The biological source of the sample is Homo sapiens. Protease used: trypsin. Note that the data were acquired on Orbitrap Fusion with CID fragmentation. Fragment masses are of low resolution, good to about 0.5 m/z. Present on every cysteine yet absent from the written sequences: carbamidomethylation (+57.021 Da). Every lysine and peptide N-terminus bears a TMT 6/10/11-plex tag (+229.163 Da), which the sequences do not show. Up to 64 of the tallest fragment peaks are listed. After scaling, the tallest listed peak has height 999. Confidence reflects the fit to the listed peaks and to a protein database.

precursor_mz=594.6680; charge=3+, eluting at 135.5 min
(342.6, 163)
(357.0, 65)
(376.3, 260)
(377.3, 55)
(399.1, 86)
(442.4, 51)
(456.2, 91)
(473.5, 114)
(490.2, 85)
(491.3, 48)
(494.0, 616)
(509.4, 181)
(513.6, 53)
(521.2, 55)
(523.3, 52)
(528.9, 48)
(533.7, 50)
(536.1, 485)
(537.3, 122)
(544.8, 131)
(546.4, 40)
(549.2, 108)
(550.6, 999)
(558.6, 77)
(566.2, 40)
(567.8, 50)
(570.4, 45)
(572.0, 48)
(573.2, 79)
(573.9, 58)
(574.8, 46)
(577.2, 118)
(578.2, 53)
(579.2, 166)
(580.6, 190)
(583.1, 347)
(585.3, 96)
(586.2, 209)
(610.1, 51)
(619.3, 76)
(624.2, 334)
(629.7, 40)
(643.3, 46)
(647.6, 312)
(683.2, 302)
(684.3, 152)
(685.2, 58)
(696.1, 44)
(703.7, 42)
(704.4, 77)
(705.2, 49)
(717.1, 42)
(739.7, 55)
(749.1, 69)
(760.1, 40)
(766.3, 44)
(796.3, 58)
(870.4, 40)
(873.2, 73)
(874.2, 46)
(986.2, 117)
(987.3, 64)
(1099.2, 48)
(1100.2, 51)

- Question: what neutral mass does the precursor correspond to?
  Neutral mass: 1780.982 Da; formula: (m/z − 1.00728) × 3.

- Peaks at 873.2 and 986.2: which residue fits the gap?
  The match is leucine or isoleucine (L/I): gap 113.0, residue mass 113.1.

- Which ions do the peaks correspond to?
  376.3 y1, 536.1 y2, 683.2 y3, 796.3 y4, 873.2 b6, 986.2 b7, 494.0 b7++, 550.6 b8++, 624.2 b9++, 703.7 b10++, 377.3 y1 iso1, 537.3 y2 iso1, 684.3 y3 iso1, 874.2 b6 iso1, 987.3 b7 iso1

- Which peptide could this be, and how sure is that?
  TQEGDILLFCK
Probability: 99%
Other possibilities: none

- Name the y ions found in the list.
  y1, y2, y3 and y4.

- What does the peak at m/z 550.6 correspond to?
  The peak at m/z 550.6 comes from b8++, that is, the first 8 residues (TQEGDILL), charge 2+.

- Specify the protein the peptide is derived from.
  Phospholipid-transporting ATPase IG (ATP11C, Q8NB49), residues 556 to 566.

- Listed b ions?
  b6, b7, b8, b9 and b10.